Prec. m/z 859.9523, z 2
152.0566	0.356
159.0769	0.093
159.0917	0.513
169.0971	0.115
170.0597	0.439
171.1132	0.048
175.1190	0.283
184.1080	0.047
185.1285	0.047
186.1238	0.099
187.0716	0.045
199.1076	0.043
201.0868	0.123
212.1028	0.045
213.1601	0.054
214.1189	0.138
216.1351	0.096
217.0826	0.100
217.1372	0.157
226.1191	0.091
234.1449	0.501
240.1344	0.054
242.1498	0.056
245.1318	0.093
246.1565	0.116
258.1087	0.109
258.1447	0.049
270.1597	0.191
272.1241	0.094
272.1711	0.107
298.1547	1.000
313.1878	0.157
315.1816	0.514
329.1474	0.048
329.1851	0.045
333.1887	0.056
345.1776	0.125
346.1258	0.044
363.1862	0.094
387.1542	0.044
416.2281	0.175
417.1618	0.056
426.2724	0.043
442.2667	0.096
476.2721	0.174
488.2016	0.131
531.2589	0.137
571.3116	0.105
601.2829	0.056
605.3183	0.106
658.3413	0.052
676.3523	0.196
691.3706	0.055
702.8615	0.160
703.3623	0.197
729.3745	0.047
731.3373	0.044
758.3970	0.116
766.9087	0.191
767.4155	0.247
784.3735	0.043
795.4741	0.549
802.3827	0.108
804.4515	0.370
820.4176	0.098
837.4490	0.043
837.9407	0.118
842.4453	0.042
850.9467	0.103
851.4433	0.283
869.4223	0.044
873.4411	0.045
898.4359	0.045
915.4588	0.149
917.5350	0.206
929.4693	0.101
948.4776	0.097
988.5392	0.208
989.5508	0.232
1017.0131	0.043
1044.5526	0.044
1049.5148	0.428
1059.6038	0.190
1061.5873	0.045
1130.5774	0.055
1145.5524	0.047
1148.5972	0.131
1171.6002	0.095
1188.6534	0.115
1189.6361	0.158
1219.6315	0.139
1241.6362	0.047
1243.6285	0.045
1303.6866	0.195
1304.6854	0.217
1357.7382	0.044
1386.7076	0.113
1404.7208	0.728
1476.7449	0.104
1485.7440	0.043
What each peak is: 159.0917 -> W immonium | 185.1285 -> internal AI | 201.0868 -> internal EA | 216.1351 -> y2-H2O | 217.0826 -> internal TD | 234.1449 -> y2 | 272.1241 -> internal EAA | 298.1547 -> b2-NH3 | 315.1816 -> b2 | 329.1851 -> internal KAE | 345.1776 -> y3-H2O | 346.1258 -> internal TDE | 363.1862 -> y3 | 387.1542 -> internal DEAA | 416.2281 -> b3 | 417.1618 -> internal TDEA | 442.2667 -> internal IKAE | 476.2721 -> y4 | 531.2589 -> b4 | 605.3183 -> y5 | 658.3413 -> y6-H2O | 676.3523 -> y6 | 702.8615 -> y13 2+ | 703.3623 -> y13 2+ iso1 | 731.3373 -> b6 | 758.3970 -> y14-NH3 2+ | 766.9087 -> y14 2+ | 767.4155 -> y14 2+ iso1 | 784.3735 -> b7-H2O | 802.3827 -> b7 | 804.4515 -> y7 | 850.9467 -> precursor-H2O 2+ | 851.4433 -> precursor-NH3 2+ | 898.4359 -> b8-NH3 | 915.4588 -> b8 | 917.5350 -> y8 | 1059.6038 -> y10 | 1171.6002 -> y11-NH3 | 1188.6534 -> y11 | 1243.6285 -> b11 | 1303.6866 -> y12 | 1304.6854 -> y12 iso1 | 1386.7076 -> y13-H2O | 1404.7208 -> y13 | 1485.7440 -> b13
Proposed sequence: WKTDEAAIKAELESK
Match confidence: 99%
Modifications: none; Monoisotopic mass: 1717.8887 Da; Intensity explained: 57%; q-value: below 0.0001; From protein: D-xylose-binding periplasmic protein (xylF, Q5LV41); Location: 39-53

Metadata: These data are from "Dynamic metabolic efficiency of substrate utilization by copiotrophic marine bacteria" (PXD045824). Organisms in this study: Alteromonas macleodii and Ruegeria pomeroyi DSS-3. Conditions of this sample: strain: DSS-3; material: cells; medium: glucose + acetate. Protein digestion was performed with trypsin. Instrument for these spectra: Orbitrap Fusion.